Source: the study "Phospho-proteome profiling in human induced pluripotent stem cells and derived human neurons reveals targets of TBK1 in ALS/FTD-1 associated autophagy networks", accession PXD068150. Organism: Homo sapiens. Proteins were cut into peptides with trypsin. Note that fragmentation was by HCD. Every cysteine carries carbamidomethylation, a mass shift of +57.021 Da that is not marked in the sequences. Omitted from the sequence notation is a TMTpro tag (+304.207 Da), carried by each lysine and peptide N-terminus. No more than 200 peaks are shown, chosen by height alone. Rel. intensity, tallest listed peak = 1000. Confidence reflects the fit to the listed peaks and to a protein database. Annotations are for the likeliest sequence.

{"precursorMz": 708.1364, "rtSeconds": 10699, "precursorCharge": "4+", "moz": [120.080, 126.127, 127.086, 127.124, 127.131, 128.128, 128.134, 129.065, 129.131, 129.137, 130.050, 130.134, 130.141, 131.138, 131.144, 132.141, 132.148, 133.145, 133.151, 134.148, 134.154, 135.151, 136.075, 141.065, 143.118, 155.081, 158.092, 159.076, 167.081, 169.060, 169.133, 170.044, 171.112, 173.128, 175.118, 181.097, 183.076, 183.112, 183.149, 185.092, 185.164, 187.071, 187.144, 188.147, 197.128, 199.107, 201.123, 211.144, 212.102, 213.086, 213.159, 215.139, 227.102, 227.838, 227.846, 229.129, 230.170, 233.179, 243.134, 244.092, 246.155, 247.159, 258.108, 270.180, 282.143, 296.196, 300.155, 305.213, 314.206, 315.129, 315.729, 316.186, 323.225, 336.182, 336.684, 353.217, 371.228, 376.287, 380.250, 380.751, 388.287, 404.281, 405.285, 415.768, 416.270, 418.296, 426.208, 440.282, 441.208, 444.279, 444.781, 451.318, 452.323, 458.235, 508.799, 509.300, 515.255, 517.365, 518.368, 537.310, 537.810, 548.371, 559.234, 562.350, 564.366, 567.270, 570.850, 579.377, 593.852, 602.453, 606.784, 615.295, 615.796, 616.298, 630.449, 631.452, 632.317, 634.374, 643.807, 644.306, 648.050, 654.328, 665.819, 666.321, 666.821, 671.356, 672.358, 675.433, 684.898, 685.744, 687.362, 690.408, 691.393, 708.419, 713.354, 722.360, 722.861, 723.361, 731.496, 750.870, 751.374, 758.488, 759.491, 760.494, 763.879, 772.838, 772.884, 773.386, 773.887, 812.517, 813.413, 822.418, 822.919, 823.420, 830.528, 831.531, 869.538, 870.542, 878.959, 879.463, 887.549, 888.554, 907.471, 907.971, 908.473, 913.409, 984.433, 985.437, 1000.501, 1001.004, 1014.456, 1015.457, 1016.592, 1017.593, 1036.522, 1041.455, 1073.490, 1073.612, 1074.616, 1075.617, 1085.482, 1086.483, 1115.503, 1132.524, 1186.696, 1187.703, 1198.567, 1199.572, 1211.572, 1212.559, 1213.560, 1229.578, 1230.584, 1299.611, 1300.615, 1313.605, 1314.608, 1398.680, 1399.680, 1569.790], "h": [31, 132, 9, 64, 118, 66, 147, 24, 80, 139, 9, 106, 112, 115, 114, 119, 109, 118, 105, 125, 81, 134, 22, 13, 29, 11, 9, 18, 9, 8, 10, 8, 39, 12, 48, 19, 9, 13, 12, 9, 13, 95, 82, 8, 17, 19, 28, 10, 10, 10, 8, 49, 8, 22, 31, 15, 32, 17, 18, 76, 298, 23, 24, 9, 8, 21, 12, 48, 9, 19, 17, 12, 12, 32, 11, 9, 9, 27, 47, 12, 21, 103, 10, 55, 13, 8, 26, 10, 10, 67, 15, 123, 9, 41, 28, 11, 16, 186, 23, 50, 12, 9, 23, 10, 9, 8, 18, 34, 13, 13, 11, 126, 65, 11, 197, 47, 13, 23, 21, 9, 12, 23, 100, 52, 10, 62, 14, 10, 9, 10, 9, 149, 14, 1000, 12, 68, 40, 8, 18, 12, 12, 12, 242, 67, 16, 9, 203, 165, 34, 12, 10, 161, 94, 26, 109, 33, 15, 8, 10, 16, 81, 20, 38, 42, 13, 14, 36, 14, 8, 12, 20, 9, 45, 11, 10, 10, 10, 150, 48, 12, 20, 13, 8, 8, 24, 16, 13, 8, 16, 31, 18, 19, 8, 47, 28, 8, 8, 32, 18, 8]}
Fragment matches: 175.118 [y1], 246.155 [y2], 181.097 [y3^2], 458.235 [y4], 671.356 [y6], 336.182 [y6^2], 1132.524 [y11], 1229.578 [y12], 615.295 [y12^2], 665.819 [y13^2], 722.360 [y14^2], 772.884 [y15^2], 822.418 [y16^2], 878.959 [y17^2], 907.471 [y18^2], 1000.501 [y20^2], 404.281 [b1], 517.365 [b2], 630.449 [b3], 759.491 [b4], 830.528 [b5], 887.549 [b6], 1016.592 [b7], 1073.612 [b8], 1186.696 [b9], 158.092 [y1-17], 229.129 [y2-17], 441.208 [y4-17], 654.328 [y6-17], 913.409 [y9-17], 1014.456 [y10-17], 1115.503 [y11-17], 1211.572 [y12-18], 1212.559 [y12-17], 606.784 [y12-17^2], 1313.605 [y13-17], 713.354 [y14-18^2], 763.879 [y15-18^2], 813.413 [y16-18^2], 812.517 [b5-18], 869.538 [b6-18], 376.287 [a1], 602.453 [a3], 731.496 [a4], 129.065 [internal-AG], 141.065 [internal-TG-18], 143.118 [internal-GL-28], 159.076 [internal-TG], 169.060 [internal-GE-18], 171.112 [internal-GL], 173.128 [internal-VT-28], 183.112 [internal-VT-18], 185.092 [internal-PD-28], 185.164 [internal-LV-28], 187.071 [internal-GE], 187.144 [internal-TI-28], 197.128 [internal-TI-18], 199.107 [internal-TP], 201.123 [internal-VT], 213.086 [internal-PD], 213.159 [internal-LV], 215.139 [internal-TI], 243.134 [internal-LE], 244.092 [internal-GEG], 258.108 [internal-EAG], 270.180 [internal-GLV], 282.143 [internal-EGL-18], 296.196 [internal-LVT-18], 300.155 [internal-EGL], 314.206 [internal-LVT], 315.129 [internal-AGEG], 316.186 [internal-TIT], 371.228 [internal-GLVT], 426.208 [internal-DGRP], 559.234 [internal-PTTGSD], 305.213 [whole tag], 126.127 [tag reporter], 127.124 [tag reporter], 127.131 [tag reporter], 128.128 [tag reporter], 128.134 [tag reporter], 129.131 [tag reporter], 129.137 [tag reporter], 130.134 [tag reporter], 130.141 [tag reporter], 131.138 [tag reporter], 131.144 [tag reporter], 132.141 [tag reporter], 132.148 [tag reporter], 133.145 [tag reporter], 133.151 [tag reporter], 134.148 [tag reporter], 134.154 [tag reporter], 135.151 [tag reporter], 188.147 [internal-TI-28 isotope], 247.159 [y2 isotope], 336.684 [y6^2 isotope], 405.285 [b1 isotope], 518.368 [b2 isotope], 615.796 [y12^2 isotope], 616.298 [y12^2 2nd isotope], 631.452 [b3 isotope], 666.321 [y13^2 isotope], 666.821 [y13^2 2nd isotope], 672.358 [y6 isotope], 722.861 [y14^2 isotope], 723.361 [y14^2 2nd isotope], 760.494 [b4 isotope], 773.386 [y15^2 isotope], 773.887 [y15^2 2nd isotope], 822.919 [y16^2 isotope], 823.420 [y16^2 2nd isotope], 831.531 [b5 isotope], 870.542 [b6-18 isotope], 879.463 [y17^2 isotope], 888.554 [b6 isotope], 907.971 [y18^2 isotope], 908.473 [y18^2 2nd isotope], 1001.004 [y20^2 isotope], 1015.457 [y10-17 isotope], 1017.593 [b7 isotope], 1074.616 [b8 isotope], 1075.617 [b8 2nd isotope], 1187.703 [b9 isotope], 1213.560 [y12-17 isotope], 1230.584 [y12 isotope], 1314.608 [y13-17 isotope]
Matches:
#1 VLLEAGEGLVTITPTTGSDGRPDAR	0.99
Modified residues: only the fixed ones | Formula: C115[13C]7H206N32[15N]2O42 | Monoisotopic mass: 2828.5204 Da | Precursor mass error: -1.4 ppm | Share of listed intensity explained: 72% | Bonds covered: 19 of 24 | Neutral mass: 2828.516 Da | Residues whose order the peaks leave open: T15-D19, G20-R21